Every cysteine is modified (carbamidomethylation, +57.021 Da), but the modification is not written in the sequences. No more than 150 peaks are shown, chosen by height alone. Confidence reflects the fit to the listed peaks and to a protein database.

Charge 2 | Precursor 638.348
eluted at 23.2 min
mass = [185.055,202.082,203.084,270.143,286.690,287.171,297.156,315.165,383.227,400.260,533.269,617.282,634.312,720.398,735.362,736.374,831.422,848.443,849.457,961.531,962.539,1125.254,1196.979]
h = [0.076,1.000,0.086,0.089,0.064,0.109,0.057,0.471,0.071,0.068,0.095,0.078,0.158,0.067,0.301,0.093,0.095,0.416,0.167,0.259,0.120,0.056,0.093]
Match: SNIIITTSNNAK
Posterior probability: 99%
PTMs: none
Molecular formula: C53H94N16O20
Monoisotopic mass: 1274.6830 Da
Explained intensity: 81%
Backbone bonds with an ion: 6 of 11
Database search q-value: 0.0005
Order not fixed by the main ion series: S1-N2, S8-K12
Assigned peaks: 185.055 = b2-NH3, 202.082 = b2, 203.084 = b2 M+1, 287.171 = a3, 297.156 = b3-H2O, 315.165 = b3, 533.269 = y5, 617.282 = y6-NH3, 634.312 = y6, 735.362 = y7, 831.422 = y8-NH3, 848.443 = y8, 961.531 = y9, 962.539 = y9 M+1

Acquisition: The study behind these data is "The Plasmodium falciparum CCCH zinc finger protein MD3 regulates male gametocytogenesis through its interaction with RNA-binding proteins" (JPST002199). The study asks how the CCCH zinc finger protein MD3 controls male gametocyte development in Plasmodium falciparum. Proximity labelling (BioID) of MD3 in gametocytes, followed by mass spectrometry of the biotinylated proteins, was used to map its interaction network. Recorded for this sample: organism: Plasmodium falciparum. Proteins were cut into peptides with trypsin. Fragmented using HCD.